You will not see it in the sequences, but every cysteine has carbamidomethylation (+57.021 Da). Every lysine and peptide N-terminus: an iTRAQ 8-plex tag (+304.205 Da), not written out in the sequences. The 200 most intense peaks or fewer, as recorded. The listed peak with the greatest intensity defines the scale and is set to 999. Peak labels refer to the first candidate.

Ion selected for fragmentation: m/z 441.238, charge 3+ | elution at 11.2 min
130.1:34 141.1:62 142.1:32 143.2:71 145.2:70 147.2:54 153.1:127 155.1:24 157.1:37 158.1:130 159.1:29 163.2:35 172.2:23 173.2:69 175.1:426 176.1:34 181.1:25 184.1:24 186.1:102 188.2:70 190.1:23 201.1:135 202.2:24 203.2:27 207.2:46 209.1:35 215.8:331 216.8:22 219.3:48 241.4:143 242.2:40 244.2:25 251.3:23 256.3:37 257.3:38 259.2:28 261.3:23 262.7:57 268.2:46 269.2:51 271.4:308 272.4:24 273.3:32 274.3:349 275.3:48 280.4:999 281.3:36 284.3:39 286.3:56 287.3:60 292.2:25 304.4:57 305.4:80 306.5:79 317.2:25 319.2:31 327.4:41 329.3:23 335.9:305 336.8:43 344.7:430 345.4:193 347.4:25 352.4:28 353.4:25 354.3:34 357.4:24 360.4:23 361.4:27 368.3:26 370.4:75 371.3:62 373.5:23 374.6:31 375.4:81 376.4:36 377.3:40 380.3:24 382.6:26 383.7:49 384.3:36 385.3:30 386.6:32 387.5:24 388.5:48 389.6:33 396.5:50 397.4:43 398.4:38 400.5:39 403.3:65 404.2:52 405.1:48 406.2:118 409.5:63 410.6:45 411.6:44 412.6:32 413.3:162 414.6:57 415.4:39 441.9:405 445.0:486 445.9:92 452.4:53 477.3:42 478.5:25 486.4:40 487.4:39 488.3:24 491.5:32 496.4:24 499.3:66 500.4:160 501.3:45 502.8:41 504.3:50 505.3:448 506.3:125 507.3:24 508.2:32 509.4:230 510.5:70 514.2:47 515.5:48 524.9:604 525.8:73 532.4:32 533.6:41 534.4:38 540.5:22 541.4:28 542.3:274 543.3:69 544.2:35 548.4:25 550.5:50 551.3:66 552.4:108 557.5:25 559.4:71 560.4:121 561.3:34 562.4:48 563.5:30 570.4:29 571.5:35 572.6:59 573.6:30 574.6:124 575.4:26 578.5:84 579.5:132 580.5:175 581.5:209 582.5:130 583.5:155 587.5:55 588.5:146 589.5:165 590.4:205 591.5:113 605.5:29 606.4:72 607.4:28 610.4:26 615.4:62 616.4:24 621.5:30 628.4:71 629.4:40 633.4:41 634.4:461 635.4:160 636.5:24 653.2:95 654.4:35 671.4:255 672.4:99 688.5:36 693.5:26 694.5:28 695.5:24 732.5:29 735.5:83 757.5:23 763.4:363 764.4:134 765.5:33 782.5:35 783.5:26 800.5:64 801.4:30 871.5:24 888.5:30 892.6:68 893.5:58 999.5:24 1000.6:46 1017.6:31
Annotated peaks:
y1 +R 175.1
y2 +V 274.3
y3++ +R 215.8
y4 +E 559.4
y4++ 280.4
y5++ +E 344.7
y7++ +AE 445.0
b2 +EA 505.3
b3 +E 634.4
b4 +E 763.4
b5 +E 892.6
b6++ +R 524.9
b7++ +V 574.6
y3-NH3 413.3
y4-H2O++ 271.4
y5-NH3 671.4
b2 isotope 506.3
b3 isotope 635.4
y5-NH3 isotope 672.4
b4 isotope 764.4
Best match: EAEEERVR [99%]
Modifications: only the fixed ones | Monoisotopic mass: 1320.6940 Da | Matched intensity: 38% | Residues the ladder does not order: none

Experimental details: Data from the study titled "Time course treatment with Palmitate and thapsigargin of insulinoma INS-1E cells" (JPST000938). The sample was sourced from Rattus rattus. Protein digestion was performed with trypsin. Instrument: LTQ Orbitrap Velos (fragmentation by CID). MS2 resolution: low (0.5 m/z tolerance).